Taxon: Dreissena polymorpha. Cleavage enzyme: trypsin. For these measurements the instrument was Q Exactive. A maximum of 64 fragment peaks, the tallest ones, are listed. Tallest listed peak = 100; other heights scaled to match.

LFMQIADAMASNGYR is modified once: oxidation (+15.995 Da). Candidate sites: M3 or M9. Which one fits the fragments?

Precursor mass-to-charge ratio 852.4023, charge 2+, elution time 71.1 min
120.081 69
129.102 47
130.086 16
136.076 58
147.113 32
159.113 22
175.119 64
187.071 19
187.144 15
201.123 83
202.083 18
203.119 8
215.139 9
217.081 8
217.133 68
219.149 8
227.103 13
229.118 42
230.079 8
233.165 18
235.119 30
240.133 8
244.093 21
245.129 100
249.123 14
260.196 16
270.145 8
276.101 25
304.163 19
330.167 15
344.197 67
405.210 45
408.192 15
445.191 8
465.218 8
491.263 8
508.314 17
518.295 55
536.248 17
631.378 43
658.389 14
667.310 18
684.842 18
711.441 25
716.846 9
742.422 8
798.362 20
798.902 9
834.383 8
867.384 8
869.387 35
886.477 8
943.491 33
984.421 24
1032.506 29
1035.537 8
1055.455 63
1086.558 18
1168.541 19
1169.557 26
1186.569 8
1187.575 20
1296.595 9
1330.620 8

Modification site M3, peptide LFM(ox)QIADAMASNGYR. Localization to M3 is in line with y8 at 869.387, y9 at 984.421 and y10 at 1055.455; localization to M9 is not.

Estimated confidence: 99%
Ion assignments:
m/z 120.081: Imm-F
m/z 136.076: Imm-Y
m/z 175.119: y1
m/z 233.165: a2
m/z 344.197: b3-CH4SO
m/z 408.192: b3
m/z 536.248: b4
m/z 667.310: y6
m/z 798.362: y7
m/z 869.387: y8
m/z 984.421: y9
m/z 1055.455: y10
m/z 1168.541: y11
m/z 1296.595: y12